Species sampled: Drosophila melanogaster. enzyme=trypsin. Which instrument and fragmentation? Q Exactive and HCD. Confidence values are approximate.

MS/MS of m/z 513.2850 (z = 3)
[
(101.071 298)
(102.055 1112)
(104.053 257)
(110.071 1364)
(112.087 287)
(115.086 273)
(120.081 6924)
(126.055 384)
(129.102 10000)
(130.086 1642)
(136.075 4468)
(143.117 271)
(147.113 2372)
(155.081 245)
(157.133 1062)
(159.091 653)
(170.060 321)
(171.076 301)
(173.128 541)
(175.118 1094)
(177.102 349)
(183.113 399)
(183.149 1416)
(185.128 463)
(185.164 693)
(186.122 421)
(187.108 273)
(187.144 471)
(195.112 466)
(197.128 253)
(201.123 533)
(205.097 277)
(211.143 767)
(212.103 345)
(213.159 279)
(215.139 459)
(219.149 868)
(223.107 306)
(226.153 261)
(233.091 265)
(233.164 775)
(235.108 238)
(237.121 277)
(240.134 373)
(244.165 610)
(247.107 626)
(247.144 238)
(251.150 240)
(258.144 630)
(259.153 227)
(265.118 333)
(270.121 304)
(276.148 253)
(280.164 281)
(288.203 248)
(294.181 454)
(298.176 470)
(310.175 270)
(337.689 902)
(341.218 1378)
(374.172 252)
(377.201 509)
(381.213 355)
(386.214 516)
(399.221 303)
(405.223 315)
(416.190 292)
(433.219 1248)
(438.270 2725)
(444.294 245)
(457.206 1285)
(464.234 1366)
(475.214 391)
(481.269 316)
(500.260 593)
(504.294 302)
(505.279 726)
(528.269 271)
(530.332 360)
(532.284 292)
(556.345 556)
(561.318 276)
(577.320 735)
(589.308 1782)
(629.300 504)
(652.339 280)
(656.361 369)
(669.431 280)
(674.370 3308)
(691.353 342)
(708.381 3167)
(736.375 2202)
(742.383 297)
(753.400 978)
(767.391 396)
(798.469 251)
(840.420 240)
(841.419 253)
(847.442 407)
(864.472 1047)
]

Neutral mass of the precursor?
Using (m/z − 1.00728) × 3, the mass is 1536.833 Da.

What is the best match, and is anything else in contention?
RFEVGFKPLSTEK
Confidence in the match: 99%
Runners-up: none close

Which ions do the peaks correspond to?
102.055 → imm E
112.087 → imm R-NH3
120.081 → imm F
129.102 → y1-H2O
130.086 → y1-NH3
147.113 → y1
258.144 → y2-H2O
280.164 → internal PLS-H2O
298.176 → internal PLS
337.689 → y6^2
377.201 → y3
399.221 → internal PLST
405.223 → a3
416.190 → b3-NH3
433.219 → b3
464.234 → y4
481.269 → b8^2
504.294 → a4
528.269 → internal PLSTE
532.284 → b4
577.320 → y5
589.308 → b5
656.361 → y6-H2O
674.370 → y6
708.381 → a6
736.375 → b6
847.442 → b7-NH3
864.472 → b7